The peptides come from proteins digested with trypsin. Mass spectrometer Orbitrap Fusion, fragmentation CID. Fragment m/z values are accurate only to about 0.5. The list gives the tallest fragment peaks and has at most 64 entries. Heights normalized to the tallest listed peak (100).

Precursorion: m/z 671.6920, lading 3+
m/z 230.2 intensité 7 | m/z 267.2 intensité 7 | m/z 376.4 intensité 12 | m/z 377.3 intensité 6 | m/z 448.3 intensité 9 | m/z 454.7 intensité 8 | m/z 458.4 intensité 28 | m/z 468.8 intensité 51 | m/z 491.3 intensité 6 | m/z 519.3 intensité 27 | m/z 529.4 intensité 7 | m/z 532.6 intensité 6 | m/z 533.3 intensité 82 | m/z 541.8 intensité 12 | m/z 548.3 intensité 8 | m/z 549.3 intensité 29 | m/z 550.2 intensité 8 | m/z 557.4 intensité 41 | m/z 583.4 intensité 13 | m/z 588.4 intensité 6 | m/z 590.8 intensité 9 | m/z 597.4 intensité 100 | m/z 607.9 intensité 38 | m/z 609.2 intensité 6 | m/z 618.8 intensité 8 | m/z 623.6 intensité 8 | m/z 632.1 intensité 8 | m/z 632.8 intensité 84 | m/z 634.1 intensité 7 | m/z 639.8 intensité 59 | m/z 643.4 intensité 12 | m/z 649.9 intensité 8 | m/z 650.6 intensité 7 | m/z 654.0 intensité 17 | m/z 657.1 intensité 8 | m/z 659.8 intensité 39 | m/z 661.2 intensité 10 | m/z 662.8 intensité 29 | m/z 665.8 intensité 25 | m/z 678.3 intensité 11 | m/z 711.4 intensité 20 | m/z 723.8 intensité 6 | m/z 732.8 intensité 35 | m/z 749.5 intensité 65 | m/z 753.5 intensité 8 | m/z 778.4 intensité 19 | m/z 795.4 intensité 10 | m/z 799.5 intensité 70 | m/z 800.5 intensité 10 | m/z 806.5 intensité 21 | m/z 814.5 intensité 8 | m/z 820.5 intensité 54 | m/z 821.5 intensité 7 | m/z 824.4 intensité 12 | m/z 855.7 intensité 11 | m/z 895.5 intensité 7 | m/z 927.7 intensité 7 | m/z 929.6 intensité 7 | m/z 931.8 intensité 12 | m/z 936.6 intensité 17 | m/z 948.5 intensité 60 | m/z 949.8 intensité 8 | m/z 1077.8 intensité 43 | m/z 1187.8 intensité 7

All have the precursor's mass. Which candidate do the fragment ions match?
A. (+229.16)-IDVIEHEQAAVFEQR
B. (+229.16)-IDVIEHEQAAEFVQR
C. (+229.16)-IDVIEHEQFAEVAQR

Answer: B

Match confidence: high, 99%
Peaks accounted for:
* 549.3 = y4
* 678.3 = y5 +E
* 749.5 = y6 +A
* 820.5 = y7 +A
* 948.5 = y8 +Q
* 1077.8 = y9 +E
* 607.9 = y10²⁺ +H
* 778.4 = y13²⁺ +VIE
* 519.3 = y13³⁺
* 458.4 = b2 +(+229.16)-ID
* 557.4 = b3 +V
* 799.5 = b5 +IE
* 936.6 = b6 +H
* 468.8 = b6²⁺
* 533.3 = b7²⁺ +E
* 597.4 = b8²⁺ +Q
* 632.8 = b9²⁺ +A
* 732.8 = b11²⁺ +AE
* 806.5 = b12²⁺ +F
* 588.4 = b8-H2O²⁺
* 529.4 = a3
* 665.8 = precursor-H2O³⁺
* 550.2 = y4 M+1
* 800.5 = b5 M+1
* 821.5 = y7 M+1